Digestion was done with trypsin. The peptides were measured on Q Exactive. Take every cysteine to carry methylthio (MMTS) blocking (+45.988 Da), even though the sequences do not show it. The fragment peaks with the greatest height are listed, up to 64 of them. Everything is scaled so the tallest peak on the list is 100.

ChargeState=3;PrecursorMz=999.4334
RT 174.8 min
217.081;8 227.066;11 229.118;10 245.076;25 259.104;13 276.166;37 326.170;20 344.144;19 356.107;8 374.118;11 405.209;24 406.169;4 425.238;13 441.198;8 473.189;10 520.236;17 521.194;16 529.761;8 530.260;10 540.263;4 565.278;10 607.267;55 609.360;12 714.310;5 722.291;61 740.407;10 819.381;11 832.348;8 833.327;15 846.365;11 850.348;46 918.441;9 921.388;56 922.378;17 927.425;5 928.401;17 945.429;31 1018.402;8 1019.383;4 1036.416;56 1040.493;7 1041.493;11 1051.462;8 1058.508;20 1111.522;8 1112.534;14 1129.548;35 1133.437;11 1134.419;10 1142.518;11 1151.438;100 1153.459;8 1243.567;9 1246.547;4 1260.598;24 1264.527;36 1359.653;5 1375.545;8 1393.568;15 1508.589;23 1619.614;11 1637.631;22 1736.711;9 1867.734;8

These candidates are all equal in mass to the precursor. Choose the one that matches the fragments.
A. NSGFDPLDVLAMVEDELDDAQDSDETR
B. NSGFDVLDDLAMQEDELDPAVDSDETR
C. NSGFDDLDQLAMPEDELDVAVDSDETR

Option A. Matches among the b and y ions: 24 for A, 8 for B and 8 for C.

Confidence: 99%
Assigned peaks:
y(2): 276.17
y(3): 405.21
y(4): 520.24
y(5): 607.27
y(6): 722.29
y(7): 850.35
y(8): 921.39
y(9): 1036.42
y(10): 1151.44
y(11): 1264.53
y(12): 1393.57
y(13): 1508.59
y(14): 1637.63
y(15): 1736.71
y(16): 1867.73
b(3): 259.10
b(4): 406.17
b(5): 521.19
b(8): 846.37
b(9): 945.43
b(10): 1058.51
b(11): 1129.55
b(12): 1260.60
b(13): 1359.65
y(7)-18: 832.35
y(7)-17: 833.33
y(9)-18: 1018.40
y(9)-17: 1019.38
y(10)-18: 1133.44
y(10)-17: 1134.42
y(12)-18: 1375.55
y(14)-18: 1619.61
b(7)-17: 714.31
b(9)-18: 927.43
b(9)-17: 928.40
b(10)-18: 1040.49
b(10)-17: 1041.49
b(11)-18: 1111.52
b(11)-17: 1112.53
b(12)-17: 1243.57
internal-ED-28: 217.08
internal-ED-18: 227.07
internal-LD: 229.12
internal-ED: 245.08
internal-DPL: 326.17
internal-VED: 344.14
internal-EDE-18: 356.11
internal-EDE: 374.12
internal-PLDV: 425.24
internal-DPLD: 441.20
internal-VEDE: 473.19
internal-PLDVLA: 609.36